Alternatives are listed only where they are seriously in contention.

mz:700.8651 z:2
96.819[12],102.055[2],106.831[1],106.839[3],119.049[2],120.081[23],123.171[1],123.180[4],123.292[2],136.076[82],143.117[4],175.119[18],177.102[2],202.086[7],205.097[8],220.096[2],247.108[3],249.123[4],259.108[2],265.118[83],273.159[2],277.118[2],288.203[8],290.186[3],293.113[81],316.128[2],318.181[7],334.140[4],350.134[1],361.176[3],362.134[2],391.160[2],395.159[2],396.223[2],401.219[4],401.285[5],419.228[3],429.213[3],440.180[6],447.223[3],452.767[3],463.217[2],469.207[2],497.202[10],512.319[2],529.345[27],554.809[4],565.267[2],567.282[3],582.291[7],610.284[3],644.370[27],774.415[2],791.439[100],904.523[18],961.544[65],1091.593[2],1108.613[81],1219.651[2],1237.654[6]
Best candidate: YEFGIFDQLIR
Reliability: 0.99
Other candidates: none
PTMs: none
Precursor error: +1.5 ppm
Matched intensity: 91%
Cleavages seen: 10 of 10
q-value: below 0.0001
Observed mass: 1399.716 Da
Order not fixed by the main ion series: none
Matched peaks: 791.439 -> y6; 265.118 -> a2; 136.076 -> immonium Y; 1108.613 -> y9; 293.113 -> b2; 961.544 -> y8; 529.345 -> y4; 644.370 -> y5; 120.081 -> immonium F; 904.523 -> y7; 175.119 -> y1; 497.202 -> b4; 288.203 -> y2; 205.097 -> int. FG; 582.291 -> a5; 318.181 -> int. FGI; 440.180 -> b3; 1237.654 -> y10; 401.285 -> y3; 554.809 -> y9^2; 334.140 -> int. EFG; 249.123 -> int. EF-28; 452.767 -> y7^2; 610.284 -> b5; 447.223 -> int. EFGI; 1219.651 -> y10-18; 512.319 -> y4-17; 774.415 -> y6-17; 391.160 -> int. FDQ; 469.207 -> a4; 1091.593 -> y9-17; 259.108 -> int. EF-18; 396.223 -> y6^2; 277.118 -> int. EF; 102.055 -> immonium E; 177.102 -> int. FG-28; 316.128 -> int. EFG-18

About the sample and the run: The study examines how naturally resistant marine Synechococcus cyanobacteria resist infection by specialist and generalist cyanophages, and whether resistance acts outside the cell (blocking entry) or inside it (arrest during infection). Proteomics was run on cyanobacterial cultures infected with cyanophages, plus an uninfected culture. Sample details: organism: Synechococcus; treatment: uninfected. Peptides were produced with trypsin as the protease. The measurements used Q Exactive as the mass spectrometer and HCD for fragmentation.